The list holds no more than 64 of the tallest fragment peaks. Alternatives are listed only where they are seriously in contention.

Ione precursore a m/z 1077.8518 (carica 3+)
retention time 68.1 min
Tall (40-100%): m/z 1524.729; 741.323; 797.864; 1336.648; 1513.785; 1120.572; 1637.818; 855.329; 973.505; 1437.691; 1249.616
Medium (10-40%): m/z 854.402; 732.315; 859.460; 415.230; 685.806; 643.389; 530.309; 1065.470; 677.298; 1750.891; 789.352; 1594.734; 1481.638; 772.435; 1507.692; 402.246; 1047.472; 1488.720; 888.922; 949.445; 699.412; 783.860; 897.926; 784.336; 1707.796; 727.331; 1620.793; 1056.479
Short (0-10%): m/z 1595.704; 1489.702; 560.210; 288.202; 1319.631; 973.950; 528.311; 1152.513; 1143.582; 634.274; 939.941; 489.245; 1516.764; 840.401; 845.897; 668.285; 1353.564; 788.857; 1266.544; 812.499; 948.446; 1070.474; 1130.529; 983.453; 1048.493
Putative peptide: YGSHDSHAPLSNSQILSTSEFNSELQNIR
ID confidence: 99%
PTMs: none
Bond coverage: 20 of 28
Protein match: Uncharacterized protein (A0A7M6UDT2)
Protein's organism: Nasonia vitripennis
Peaks accounted for:
ion	m/z
y2	288.20
y3	402.25
y4	530.31
b5	560.21
y5	643.39
b13-H2O²⁺	668.29
b13²⁺	677.30
b14-H2O²⁺	732.32
b14²⁺	741.32
y6	772.44
b15-H2O²⁺	788.86
b15-NH3²⁺	789.35
b15²⁺	797.86
b16-NH3²⁺	845.90
b16²⁺	854.40
b8	855.33
y7	859.46
b17-H2O²⁺	888.92
b17²⁺	897.93
b18-NH3²⁺	939.94
b18²⁺	948.45
y8	973.51
b19-NH3²⁺	983.45
b10-H2O	1047.47
b20²⁺	1056.48
b10	1065.47
y9	1120.57
b11	1152.51
y10	1249.62
b12	1266.54
y11-NH3	1319.63
y11	1336.65
b13	1353.56
y12	1437.69
b14	1481.64
y13-NH3	1507.69
y13	1524.73
b15	1594.73
y14-NH3	1620.79
y14	1637.82
b16	1707.80
y15	1750.89

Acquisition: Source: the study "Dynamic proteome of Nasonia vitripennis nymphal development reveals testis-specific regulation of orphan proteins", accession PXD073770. organism=Nasonia vitripennis. The proteins underwent trypsin digestion. Measured on Q Exactive HF.